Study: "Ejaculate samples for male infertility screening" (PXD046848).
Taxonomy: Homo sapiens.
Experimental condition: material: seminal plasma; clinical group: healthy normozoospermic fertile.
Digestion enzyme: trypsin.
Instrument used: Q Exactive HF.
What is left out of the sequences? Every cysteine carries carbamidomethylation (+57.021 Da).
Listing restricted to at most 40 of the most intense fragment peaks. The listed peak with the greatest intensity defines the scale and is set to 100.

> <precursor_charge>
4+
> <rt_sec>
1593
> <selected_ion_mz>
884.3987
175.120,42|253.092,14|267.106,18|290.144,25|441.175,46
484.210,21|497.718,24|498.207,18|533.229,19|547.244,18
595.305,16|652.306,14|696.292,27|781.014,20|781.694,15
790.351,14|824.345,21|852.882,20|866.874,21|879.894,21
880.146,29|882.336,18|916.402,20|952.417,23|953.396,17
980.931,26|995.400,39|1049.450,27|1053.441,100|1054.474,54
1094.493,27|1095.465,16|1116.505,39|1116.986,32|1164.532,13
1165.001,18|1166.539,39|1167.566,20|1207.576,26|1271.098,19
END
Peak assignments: 175.120 y1 | 253.092 int(DH) | 267.106 int(EH) | 290.144 y2 | 441.175 int(SESH) | 498.207 b9^2 | 533.229 y4 | 652.306 y10^2 | 696.292 y5 | 790.351 b21^3 | 824.345 y6 | 866.874 y14^2 | 879.894 precursor-H2O^4 | 880.146 precursor-NH3^4 | 882.336 b8 | 916.402 y15^2 | 952.417 y7 | 980.931 y16^2 | 995.400 b9 | 1049.450 y17^2 | 1053.441 y8 | 1094.493 b10 | 1116.505 b20^2 | 1164.532 y19^2 | 1166.539 y9 | 1207.576 b11
Suggested sequence: [-17.0265]-QESSESHNIVITEHEVAQDDHLTQQYNEDR
Est. probability: 99%
Modified residues: cyclisation to pyroglutamate on the N-terminus
Formula: C146H220N44O59
Calculated mass: 3533.5567 Da
Mass error: +2.5 ppm
Backbone bonds with an ion: 17 of 29
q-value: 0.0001
Precursor neutral mass: 3533.566 Da